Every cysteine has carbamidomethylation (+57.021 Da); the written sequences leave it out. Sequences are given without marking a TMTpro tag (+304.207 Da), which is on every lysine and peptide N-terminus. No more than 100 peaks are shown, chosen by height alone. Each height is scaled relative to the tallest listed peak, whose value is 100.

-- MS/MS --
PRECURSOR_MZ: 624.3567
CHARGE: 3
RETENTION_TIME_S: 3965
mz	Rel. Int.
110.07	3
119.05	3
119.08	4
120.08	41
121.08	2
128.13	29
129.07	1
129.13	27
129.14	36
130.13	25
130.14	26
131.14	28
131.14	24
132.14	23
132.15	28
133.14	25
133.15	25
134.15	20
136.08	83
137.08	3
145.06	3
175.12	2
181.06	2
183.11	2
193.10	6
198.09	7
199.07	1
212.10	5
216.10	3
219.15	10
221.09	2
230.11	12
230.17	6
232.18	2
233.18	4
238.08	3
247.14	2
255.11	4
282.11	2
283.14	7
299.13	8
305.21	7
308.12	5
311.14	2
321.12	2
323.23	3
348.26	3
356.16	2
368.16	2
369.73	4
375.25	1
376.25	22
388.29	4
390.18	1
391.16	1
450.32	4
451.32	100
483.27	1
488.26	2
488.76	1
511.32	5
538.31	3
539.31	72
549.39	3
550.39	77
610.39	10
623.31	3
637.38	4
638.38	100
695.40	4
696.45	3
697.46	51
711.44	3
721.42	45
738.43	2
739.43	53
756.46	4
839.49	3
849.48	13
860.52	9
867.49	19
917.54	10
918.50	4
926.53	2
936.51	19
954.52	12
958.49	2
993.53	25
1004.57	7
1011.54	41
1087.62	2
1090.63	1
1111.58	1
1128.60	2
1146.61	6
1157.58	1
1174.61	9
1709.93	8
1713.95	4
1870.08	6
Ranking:
1. AYVTQSGYFVK [99%]
PTMs: only the fixed ones
Formula: C76[13C]14H137N15[15N]4O23
Share of listed intensity explained: 90%
Backbone bonds with an ion: 10 of 10
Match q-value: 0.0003
Organism: Rattus norvegicus
Measured neutral mass: 1870.048 Da
Fragment assignments: 120.08 immonium F, 121.08 immonium F M+1, 128.13 reporter ion, 129.13 reporter ion, 129.14 reporter ion, 130.13 reporter ion, 130.14 reporter ion, 131.14 reporter ion, 131.14 reporter ion, 132.14 reporter ion, 132.15 reporter ion, 133.14 reporter ion, 133.15 reporter ion, 134.15 reporter ion, 136.08 immonium Y, 137.08 immonium Y M+1, 145.06 int SG, 193.10 int GY-28, 198.09 int QS-18, 212.10 int TQ-18, 216.10 int QS, 219.15 int FV-28, 221.09 int GY, 230.11 int TQ, 247.14 int FV, 283.14 int YF-28, 305.21 whole tag, 308.12 int SGY, 311.14 int YF, 348.26 a1, 368.16 int GYF, 376.25 b1, 451.32 y1, 511.32 a2, 539.31 b2, 550.39 y2, 610.39 a3, 638.38 b3, 697.46 y3, 711.44 a4, 721.42 b4-18, 739.43 b4, 839.49 a5, 849.48 b5-18, 860.52 y4, 867.49 b5, 917.54 y5, 926.53 a6, 936.51 b6-18, 954.52 b6, 993.53 b7-18, 1004.57 y6, 1011.54 b7, 1146.61 a8, 1157.58 b8-17, 1174.61 b8

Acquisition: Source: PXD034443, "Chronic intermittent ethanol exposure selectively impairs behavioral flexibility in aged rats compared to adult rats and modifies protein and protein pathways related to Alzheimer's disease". The sample comes from Rattus norvegicus. Sample conditions: material: hippocampus; time: aged (70 weeks old at start); tmt mix: ethanol gavage and water gavage rats; fraction: 15. The protease here was trypsin. Acquisition instrument: Q Exactive HF.